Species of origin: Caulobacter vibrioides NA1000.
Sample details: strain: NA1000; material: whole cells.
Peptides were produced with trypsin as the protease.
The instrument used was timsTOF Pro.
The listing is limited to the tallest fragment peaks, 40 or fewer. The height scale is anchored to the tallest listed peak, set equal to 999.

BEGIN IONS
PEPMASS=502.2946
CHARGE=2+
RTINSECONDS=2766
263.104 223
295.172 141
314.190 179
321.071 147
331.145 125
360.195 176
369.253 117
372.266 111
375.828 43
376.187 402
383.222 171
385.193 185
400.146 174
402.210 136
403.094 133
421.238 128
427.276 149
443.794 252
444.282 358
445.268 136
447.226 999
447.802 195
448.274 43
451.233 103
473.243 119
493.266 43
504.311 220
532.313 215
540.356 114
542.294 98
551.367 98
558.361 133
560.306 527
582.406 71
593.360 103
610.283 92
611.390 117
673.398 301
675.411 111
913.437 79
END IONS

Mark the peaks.
- y(4)+, 444.282
- b(2)+, 263.104
- b(3)+, 376.187
- b(4)+, 447.226
- b(5)+, 560.306
- b(6)+, 673.398
- b(5)-H2O+, 542.294
- a(5)+, 532.313

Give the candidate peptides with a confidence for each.
#1 DFLAIIQAL, 99%